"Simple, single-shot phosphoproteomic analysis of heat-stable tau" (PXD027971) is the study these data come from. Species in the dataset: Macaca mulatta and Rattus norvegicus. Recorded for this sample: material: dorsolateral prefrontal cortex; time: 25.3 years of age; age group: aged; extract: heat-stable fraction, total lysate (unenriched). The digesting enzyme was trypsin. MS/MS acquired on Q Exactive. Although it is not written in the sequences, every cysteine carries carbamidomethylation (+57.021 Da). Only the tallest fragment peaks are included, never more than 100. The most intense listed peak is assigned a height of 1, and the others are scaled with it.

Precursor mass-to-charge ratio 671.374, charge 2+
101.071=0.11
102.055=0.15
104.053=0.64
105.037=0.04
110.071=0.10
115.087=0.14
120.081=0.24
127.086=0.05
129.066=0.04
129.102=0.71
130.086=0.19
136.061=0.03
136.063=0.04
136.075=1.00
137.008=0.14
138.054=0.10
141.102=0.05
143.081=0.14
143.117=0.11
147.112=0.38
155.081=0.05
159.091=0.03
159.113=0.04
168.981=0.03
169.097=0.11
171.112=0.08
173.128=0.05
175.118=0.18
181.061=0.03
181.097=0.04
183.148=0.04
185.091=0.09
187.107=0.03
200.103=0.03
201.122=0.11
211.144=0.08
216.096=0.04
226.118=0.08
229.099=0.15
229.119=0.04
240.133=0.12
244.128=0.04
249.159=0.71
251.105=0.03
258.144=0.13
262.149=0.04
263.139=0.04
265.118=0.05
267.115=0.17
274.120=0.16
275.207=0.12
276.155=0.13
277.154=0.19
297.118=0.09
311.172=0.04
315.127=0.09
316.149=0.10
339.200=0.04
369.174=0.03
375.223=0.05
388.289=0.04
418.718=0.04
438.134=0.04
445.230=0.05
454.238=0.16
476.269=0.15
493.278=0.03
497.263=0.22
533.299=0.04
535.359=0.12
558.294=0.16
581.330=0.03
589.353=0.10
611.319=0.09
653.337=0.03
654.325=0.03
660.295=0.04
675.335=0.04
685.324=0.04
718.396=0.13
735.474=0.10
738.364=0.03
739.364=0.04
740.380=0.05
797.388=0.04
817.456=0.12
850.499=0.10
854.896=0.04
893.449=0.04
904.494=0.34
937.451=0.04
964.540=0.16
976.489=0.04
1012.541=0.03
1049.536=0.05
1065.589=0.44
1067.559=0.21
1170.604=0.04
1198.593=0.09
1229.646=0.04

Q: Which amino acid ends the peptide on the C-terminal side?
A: Lysine [K].

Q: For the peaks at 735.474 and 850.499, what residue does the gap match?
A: Observed 115.025, residue mass 115.027, matched to aspartate (D).

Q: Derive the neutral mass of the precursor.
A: In daltons, 1340.733, from (m/z − 1.00728) × 2.

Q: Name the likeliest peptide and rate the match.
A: LYTNDSIFLKK
ID confidence: secure, 99%

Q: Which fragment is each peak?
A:
120.081,Imm-F
129.102,y1-H2O
130.086,y1-NH3
136.075,Imm-Y
147.112,y1
249.159,a2
275.207,y2
277.154,b2
316.149,int. DSI
388.289,y3
533.299,y9++
535.359,y4
735.474,y6
850.499,y7
964.540,y8
1049.536,b9-H2O
1065.589,y9

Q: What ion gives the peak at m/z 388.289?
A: m/z 388.289 = y3; the last 3 residues (LKK), charge 1+.